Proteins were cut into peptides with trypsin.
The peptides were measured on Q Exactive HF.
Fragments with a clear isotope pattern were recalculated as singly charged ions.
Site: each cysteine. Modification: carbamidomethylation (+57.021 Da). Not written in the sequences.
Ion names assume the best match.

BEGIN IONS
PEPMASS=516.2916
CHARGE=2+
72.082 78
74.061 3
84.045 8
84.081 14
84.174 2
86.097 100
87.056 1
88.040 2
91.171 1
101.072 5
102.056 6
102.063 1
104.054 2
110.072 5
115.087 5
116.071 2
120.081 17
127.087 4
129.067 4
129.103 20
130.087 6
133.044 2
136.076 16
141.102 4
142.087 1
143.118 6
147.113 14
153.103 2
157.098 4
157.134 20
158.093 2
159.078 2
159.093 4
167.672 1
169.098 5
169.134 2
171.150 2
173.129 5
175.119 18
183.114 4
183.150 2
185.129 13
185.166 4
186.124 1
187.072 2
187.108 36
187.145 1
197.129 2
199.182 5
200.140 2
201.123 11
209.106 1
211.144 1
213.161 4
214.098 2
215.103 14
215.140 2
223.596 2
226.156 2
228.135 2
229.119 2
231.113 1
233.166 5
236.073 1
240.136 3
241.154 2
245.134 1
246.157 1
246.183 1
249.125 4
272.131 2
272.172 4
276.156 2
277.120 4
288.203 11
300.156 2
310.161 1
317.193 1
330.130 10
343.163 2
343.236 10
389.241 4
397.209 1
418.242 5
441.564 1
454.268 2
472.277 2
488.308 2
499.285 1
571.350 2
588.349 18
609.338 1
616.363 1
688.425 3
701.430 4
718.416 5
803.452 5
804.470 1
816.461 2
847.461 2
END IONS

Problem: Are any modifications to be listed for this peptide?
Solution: The answer is no.

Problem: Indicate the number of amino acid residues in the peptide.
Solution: 9 residues in total.

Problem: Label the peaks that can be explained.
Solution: 72.082 [imm(V)]; 84.045 [imm(E-H2O)]; 84.081 [imm(K-NH3)]; 86.097 [imm(L/I)]; 102.056 [imm(E)]; 120.081 [imm(F)]; 129.103 [y1-H2O]; 130.087 [y1-NH3]; 147.113 [y1]; 157.134 [a2]; 169.134 [internal-PV-CO]; 185.129 [b2]; 197.129 [internal-PV]; 201.123 [internal-VE-CO]; 229.119 [internal-VE]; 246.183 [y2]; 249.125 [internal-EF-CO]; 277.120 [internal-EF]; 343.236 [y3]; 454.268 [y4-H2O]; 472.277 [y4]; 571.350 [y5]; 718.416 [y6]; 847.461 [y7]

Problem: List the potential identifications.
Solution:
  LAEFVEPVK (very high, 99%)

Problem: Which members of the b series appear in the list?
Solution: b2.

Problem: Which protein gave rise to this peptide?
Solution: Importin N-terminal domain-containing protein (SMACR_03497, A0A8S8ZF36), residues 692 to 700.